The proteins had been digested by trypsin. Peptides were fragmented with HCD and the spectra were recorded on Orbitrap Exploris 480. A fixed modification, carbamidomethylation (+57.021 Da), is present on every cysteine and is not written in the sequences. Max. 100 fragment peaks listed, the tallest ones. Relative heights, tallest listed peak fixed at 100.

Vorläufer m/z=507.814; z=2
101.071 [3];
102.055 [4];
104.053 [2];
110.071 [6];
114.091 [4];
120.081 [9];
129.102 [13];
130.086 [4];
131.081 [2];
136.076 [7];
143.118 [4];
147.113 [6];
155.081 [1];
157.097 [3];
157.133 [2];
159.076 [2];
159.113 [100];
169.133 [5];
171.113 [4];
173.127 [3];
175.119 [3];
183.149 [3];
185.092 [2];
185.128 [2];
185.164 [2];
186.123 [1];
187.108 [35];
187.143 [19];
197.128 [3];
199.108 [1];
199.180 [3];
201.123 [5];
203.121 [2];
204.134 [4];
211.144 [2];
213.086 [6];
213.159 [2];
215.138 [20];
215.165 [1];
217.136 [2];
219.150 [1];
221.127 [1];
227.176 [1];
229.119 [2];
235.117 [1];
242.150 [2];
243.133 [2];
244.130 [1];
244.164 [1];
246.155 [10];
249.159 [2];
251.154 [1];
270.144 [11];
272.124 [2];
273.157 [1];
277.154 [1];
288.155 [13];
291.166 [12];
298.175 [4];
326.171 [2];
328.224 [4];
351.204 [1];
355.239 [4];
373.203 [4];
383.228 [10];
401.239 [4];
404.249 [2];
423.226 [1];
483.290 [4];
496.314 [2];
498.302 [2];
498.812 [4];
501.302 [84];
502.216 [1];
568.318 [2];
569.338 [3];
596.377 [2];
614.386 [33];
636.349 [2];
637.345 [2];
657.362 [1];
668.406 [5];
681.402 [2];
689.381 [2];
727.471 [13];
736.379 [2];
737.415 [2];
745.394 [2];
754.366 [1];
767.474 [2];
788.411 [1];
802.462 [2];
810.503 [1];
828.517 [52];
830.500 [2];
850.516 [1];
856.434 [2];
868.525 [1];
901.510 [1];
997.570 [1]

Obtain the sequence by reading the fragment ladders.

The precursor m/z of 507.814 at charge 2+ translates to a neutral mass of 1013.613 Da.

y series (read from the C-terminus; start 19.018, water plus a proton):
y1 147.113: +128.095 = K
y2 204.134: +57.021 = G
y3 291.166: +87.032 = S
y4 404.249: +113.083 = L/I
y5 501.302: +97.053 = P
y6 614.386: +113.084 = L/I
y7 727.471: +113.085 = L/I
y8 828.517: +101.046 = T
From the end of the y ladder to the whole peptide (MH+): 186.10 = maybe S + V; order not shown

We read the b series from the N-terminus, starting from a proton (1.007):
b2 187.108: +186.101 = maybe S + V; order not shown
b3 288.155: +101.047 = T
b4 401.239: +113.084 = L/I

The steps fix (186.101 Da)TLLPLSGK, where a mass stands for residues that they leave open. Each L may be isoleucine.

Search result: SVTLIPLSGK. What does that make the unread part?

- SV: calculated 186.100, observed 186.101
Its calculated mass is 1013.612 Da, and the precursor gives 1013.613.

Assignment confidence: high, 99%
Ion assignments:
  129.102 y1-H2O+
  130.086 y1-NH3+
  147.113 y1+
  159.113 a2+
  173.127 internal-VT-CO
  183.149 internal-IP-CO
  186.123 y2-H2O+
  187.108 b2+
  187.143 internal-TL-CO
  197.128 internal-TL-H2O
  199.180 internal-LI-CO
  201.123 internal-VT
  204.134 y2+
  211.144 internal-IP
  215.138 internal-TL
  227.176 internal-LI
  242.150 y5-H2O++
  251.154 y5++
  270.144 b3-H2O+
  273.157 y3-H2O+
  288.155 b3+
  291.166 y3+
  298.175 internal-PLS
  328.224 internal-TLI
  383.228 b4-H2O+
  401.239 b4+
  404.249 y4+
  483.290 y5-H2O+
  496.314 b5-H2O+
  498.812 precursor-H2O++
  501.302 y5+
  596.377 y6-H2O+
  614.386 y6+
  727.471 y7+
  810.503 y8-H2O+
  828.517 y8+